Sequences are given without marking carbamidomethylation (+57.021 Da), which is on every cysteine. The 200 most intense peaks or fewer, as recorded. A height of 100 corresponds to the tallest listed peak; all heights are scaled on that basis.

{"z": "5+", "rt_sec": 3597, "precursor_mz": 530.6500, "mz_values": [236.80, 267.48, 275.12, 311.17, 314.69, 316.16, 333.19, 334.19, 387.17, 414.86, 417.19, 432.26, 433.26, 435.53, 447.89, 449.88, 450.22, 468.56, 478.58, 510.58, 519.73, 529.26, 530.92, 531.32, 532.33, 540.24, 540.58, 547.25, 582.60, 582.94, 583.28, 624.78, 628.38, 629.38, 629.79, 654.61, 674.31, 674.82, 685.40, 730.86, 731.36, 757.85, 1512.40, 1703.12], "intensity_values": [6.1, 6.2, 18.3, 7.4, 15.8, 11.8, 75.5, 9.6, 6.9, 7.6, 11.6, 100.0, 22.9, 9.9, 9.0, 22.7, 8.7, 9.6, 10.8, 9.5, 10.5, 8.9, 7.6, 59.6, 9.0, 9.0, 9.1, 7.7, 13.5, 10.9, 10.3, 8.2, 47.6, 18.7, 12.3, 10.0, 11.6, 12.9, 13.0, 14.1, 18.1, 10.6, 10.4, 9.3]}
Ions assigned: 432.26 (y4), 333.19 (y3), 628.38 (y6), 433.26 (y4 isotope), 629.38 (y6 isotope), 314.69 (y6++), 685.40 (y7), 316.16 (y3-NH3), 334.19 (internal VHP), 311.17 (internal PNV)
Putative peptide: EAPRNMVHPNVICDGCNGPVVGTR, 60%
Precursor neutral mass: 2648.214 Da

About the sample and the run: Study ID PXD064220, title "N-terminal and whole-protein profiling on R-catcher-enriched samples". Sample organism: Homo sapiens. Conditions of this sample: material: cell line lysate, R-catcher-enriched proteins; treatment: R-catcher pull-down (N-terminal arginylation binder); extract: whole-protein tryptic digest, high-pH RPLC fractionated; fraction: high-pH fraction 04. The protein sample was treated with trypsin for digestion. Tandem mass spectra were obtained on Q Exactive by means of HCD fragmentation.